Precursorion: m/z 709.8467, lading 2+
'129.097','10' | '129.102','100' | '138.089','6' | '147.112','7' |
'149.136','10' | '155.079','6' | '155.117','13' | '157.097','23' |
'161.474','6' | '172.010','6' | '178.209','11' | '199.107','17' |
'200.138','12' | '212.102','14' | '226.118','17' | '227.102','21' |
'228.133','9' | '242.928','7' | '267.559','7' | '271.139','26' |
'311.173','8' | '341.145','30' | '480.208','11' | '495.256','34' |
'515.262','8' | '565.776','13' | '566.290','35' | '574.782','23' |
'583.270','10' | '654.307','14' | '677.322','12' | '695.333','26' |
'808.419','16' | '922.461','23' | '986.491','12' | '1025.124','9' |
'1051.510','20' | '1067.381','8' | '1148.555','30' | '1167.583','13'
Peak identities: 495.256 -> y5; 566.290 -> y6; 695.333 -> y7; 808.419 -> y8; 922.461 -> y9; 1051.510 -> y10; 1148.555 -> y11; 574.782 -> y11 2+; 157.097 -> b2; 271.139 -> b3; 677.322 -> y7-H2O; 565.776 -> y11-H2O 2+; 480.208 -> b5-NH3; 129.102 -> a2; 199.107 -> internal PE-CO; 200.138 -> internal AK; 212.102 -> internal NP; 227.102 -> internal PE; 228.133 -> internal NL; 311.173 -> internal VNP; 341.145 -> internal NPE; 583.270 -> internal PENLE; 654.307 -> internal PENLEA
Leading candidate: GVNPENLEAKGFGS (99%)
Monoisotopic mass: 1417.6838 Da; Error: -3.5 ppm; Matched intensity: 77%; Bond coverage: 8 of 13; Source protein: OmpA/MotB domain protein (Fjoh_0697, A5FM39); Order not fixed by the main ion series: G1-V2, K10-S14

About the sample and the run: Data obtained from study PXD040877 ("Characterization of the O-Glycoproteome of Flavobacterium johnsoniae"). The sample was obtained from Flavobacterium johnsoniae UW101. Sample details: strain: UW101; extract: SDS-PAGE gel bands, trypsin digest. Cleavage enzyme: trypsin. Mass spectrometer: Orbitrap Fusion Lumos.